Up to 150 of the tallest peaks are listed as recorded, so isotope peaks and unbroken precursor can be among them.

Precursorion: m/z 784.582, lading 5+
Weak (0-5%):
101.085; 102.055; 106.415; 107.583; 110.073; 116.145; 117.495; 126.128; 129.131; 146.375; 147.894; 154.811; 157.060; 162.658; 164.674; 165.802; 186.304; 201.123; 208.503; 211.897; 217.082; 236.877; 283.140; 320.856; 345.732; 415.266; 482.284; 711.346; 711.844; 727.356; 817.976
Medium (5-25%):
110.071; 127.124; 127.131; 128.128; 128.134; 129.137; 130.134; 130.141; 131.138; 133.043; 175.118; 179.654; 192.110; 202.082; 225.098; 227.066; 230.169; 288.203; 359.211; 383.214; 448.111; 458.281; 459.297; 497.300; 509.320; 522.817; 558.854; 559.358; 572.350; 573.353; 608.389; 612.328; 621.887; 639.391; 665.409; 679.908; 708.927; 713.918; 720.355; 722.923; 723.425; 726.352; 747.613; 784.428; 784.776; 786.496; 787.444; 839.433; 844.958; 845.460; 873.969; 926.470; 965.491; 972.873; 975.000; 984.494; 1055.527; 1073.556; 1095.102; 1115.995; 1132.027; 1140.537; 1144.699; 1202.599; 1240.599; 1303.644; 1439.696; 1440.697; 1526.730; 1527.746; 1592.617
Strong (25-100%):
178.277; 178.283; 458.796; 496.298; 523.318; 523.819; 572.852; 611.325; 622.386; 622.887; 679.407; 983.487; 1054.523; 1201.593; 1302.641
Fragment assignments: 175.118: y1; 383.214: y3; 192.110: y3++; 496.298: y4; 611.325: y5; 726.352: y6; 839.433: y7; 926.470: y8; 983.487: y9; 1054.523: y10; 1201.593: y11; 1302.641: y12; 1439.696: y13; 720.355: y13++; 1526.730: y14; 1115.995: y21++; 359.211: b1; 458.281: b2; 458.796: b4++; 523.318: b5++; 1144.699: b6; 572.852: b6++; 622.386: b7++; 679.407: b8++; 722.923: b9++; 787.444: b10++; 844.958: b11++; 1140.537: b17++; 1240.599: b19++; 711.346: y13-H2O++; 713.918: b9-H2O++; 1132.027: b17-NH3++; 201.123: internal VT; 202.082: internal NS; 217.082: internal SE; 225.098: internal SH; 448.111: internal DC[+57.0215]GD; 102.055: imm. E; 110.071: imm. H; 133.043: imm. C(cam); 230.169: cleaved tag; 126.128: reporter; 127.124: reporter; 127.131: reporter; 128.128: reporter; 128.134: reporter; 129.131: reporter; 129.137: reporter; 130.134: reporter; 130.141: reporter; 131.138: reporter; 459.297: b4++ isotope; 497.300: y4 isotope; 523.819: b5++ isotope; 573.353: b6++ isotope; 612.328: y5 isotope; 622.887: b7++ isotope; 679.908: b8++ isotope; 711.844: y13-H2O++ isotope; 723.425: b9++ isotope; 727.356: y6 isotope; 845.460: b11++ isotope; 984.494: y9 isotope; 1055.527: y10 isotope; 1202.599: y11 isotope; 1303.644: y12 isotope; 1440.697: y13 isotope; 1527.746: y14 isotope
ID: [+229.1629]-EVTK[+229.1629]EVVNSEDGSDC[+57.0215]GDLSHTFAGSLDDLHAR
Certainty: 99%
Close rivals: -
Mods: a TMT 6/10/11-plex tag on the N-terminus, a TMT 6/10/11-plex tag on K4 and carbamidomethylation on C15; Calculated monoisotopic mass: 3917.8743 Da; Intensity explained: 73%; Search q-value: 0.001; Protein match: Fibrinogen alpha chain (FGA, A0A8I3NBI4); Protein positions: 527-558; Stretches of unproven order: T3-K4, G12-D17, H30-A31

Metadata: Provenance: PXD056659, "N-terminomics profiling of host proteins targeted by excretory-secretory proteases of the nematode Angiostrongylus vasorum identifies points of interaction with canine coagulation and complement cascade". The study's record names Canis lupus familiaris and Angiostrongylus vasorum. Proteins were subjected to digestion with trypsin. The measurements used Orbitrap Fusion Lumos as the mass spectrometer and HCD for fragmentation.